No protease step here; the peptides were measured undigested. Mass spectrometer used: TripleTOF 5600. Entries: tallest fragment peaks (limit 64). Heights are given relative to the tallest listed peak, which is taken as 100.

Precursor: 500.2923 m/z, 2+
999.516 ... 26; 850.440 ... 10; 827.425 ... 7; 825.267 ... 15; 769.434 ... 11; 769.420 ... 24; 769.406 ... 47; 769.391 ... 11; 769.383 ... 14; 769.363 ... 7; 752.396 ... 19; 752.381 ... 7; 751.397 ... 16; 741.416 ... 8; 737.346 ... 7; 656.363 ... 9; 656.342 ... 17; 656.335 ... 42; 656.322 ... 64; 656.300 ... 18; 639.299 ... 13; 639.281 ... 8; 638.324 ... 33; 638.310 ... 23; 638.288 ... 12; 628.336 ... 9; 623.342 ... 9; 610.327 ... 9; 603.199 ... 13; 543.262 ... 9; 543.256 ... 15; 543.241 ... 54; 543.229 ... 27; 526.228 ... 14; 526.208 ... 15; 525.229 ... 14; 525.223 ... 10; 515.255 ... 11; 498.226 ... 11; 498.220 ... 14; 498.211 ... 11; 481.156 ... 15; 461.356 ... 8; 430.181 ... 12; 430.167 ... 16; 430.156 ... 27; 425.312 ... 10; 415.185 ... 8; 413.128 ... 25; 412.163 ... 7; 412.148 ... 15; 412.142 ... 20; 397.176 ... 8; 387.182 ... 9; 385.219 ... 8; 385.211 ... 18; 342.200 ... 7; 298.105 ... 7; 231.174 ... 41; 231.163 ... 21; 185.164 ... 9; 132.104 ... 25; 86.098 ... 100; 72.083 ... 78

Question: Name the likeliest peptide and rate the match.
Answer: {"QEGDIILVL": "99%"}

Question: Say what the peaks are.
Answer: 72.083 imm V, 86.098 imm L/I, 132.104 y1, 231.174 y2, 298.105 b3-NH3, 342.200 internal DII, 412.148 b4-H2O, 413.128 b4-NH3, 415.185 internal EGDI, 430.156 b4, 525.229 b5-H2O, 526.208 b5-NH3, 543.241 b5, 638.310 b6-H2O, 639.299 b6-NH3, 656.322 b6, 741.416 a7, 751.397 b7-H2O, 752.381 b7-NH3, 769.406 b7

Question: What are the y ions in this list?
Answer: y1 and y2.